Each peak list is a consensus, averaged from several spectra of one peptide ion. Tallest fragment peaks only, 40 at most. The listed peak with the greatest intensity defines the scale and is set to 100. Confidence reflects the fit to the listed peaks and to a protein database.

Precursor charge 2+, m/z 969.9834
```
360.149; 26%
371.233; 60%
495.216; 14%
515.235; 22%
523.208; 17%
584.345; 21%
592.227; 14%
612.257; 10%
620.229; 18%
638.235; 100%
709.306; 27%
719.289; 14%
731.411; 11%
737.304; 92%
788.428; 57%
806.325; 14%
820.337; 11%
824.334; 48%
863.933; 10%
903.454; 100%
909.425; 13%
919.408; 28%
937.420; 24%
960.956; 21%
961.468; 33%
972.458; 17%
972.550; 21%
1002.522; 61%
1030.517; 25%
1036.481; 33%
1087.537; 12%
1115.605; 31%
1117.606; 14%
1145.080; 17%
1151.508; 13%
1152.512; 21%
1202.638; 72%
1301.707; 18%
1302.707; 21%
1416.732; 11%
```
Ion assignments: 371.233 [y3]; 584.345 [y5]; 731.411 [y6]; 788.428 [y7]; 903.454 [y8]; 1002.522 [y9]; 1115.605 [y10]; 1202.638 [y11]; 1301.707 [y12]; 1416.732 [y13]; 863.933 [y15^2]; 360.149 [b3]; 523.208 [b4]; 638.235 [b5]; 737.304 [b6]; 824.334 [b7]; 937.420 [b8]; 1036.481 [b9]; 1151.508 [b10]; 620.229 [b5-H2O]; 719.289 [b6-H2O]; 806.325 [b7-H2O]; 919.408 [b8-H2O]; 495.216 [a4]; 709.306 [a6]; 909.425 [a8]; 960.956 [precursor-H2O^2]; 961.468 [precursor-NH3^2]; 1302.707 [y12 iso1]
Call: PDFYDVSLVDGFNVPVR
Assignment confidence: near certain
Mods: none; Elemental formula: C90H131N21O27; Intensity explained: 84%; Bond coverage: 12 of 16

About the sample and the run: Source species: Zea mays. Peptides were fragmented with CID.